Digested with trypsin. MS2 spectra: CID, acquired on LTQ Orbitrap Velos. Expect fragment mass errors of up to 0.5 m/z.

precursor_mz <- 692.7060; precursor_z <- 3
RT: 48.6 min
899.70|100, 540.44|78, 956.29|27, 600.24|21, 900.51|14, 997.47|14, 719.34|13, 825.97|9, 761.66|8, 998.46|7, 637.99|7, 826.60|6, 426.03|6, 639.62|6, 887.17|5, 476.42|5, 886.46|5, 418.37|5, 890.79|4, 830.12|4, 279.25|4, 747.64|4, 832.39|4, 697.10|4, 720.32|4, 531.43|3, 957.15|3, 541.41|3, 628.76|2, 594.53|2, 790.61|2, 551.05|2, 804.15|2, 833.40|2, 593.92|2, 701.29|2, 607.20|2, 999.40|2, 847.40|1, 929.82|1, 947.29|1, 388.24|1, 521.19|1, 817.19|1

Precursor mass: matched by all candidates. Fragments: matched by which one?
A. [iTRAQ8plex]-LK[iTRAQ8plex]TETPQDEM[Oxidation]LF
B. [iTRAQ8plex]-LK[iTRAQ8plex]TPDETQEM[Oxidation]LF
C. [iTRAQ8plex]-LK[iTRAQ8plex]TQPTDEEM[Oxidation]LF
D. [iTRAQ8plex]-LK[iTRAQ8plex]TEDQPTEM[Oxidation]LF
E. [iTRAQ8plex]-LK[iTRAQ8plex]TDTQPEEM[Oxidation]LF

The answer is C. Matched fragment ions of the b and y series: 11 for A, 10 for B, 14 for C, 10 for D and 10 for E.

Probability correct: 99%
Ion assignments: 899.70 is b10(2+), 540.44 is b4(2+), 956.29 is b11(2+), 997.47 is y8, 825.97 is b9(2+), 761.66 is b8(2+), 998.46 is y8 iso1, 426.03 is b2(2+), 639.62 is b6(2+), 476.42 is b3(2+), 418.37 is b1, 830.12 is y11(2+), 279.25 is y2, 697.10 is b7(2+)